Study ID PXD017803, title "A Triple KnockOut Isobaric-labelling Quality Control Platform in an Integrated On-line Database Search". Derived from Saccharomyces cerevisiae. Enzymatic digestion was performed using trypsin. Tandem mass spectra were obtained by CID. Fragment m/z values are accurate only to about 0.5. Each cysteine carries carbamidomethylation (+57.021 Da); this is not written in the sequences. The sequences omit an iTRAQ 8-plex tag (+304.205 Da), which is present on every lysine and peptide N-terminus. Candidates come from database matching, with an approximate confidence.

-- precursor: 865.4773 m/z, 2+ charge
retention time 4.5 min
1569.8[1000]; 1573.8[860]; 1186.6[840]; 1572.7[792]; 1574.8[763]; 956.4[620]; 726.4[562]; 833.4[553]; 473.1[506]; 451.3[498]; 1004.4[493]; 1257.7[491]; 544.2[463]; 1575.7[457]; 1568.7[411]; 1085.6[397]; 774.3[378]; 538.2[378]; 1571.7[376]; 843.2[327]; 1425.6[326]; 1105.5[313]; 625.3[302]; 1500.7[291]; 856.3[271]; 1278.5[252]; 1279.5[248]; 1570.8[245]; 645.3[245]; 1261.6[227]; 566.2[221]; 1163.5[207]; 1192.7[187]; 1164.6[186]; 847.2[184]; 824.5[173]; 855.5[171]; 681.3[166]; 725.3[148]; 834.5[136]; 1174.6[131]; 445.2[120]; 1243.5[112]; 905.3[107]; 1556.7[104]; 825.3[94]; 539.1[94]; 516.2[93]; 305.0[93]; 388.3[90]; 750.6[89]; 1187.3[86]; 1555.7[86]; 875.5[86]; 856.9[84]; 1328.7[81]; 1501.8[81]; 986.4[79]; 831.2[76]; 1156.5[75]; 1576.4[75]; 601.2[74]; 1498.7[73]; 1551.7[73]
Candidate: PAATETETSSK
ID confidence: confident, 99%
Chemical formula: C59[13C]14H124N18[15N]2O27 | Precursor mass error: +2.6 ppm | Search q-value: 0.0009 | Protein: Elongation factor 1-gamma 1 (CAM1, P29547) | Taxon: Saccharomyces cerevisiae | Observed mass: 1728.940 Da | Residues the ladder does not order: none
Assignments:
ion	m/z
a2	445.2
y1	451.3
b2	473.1
a3	516.2
y2	538.2
y2 isotope	539.1
b3	544.2
y3	625.3
b4	645.3
y4	726.4
b5	774.3
y5	855.5
precursor-H2O(2+)	856.3
b6	875.5
y6	956.4
b7-H2O	986.4
b7	1004.4
y7	1085.6
b8	1105.5
b9-H2O	1174.6
y8	1186.6
b9	1192.7
y9	1257.7
b10-H2O	1261.6
y10	1328.7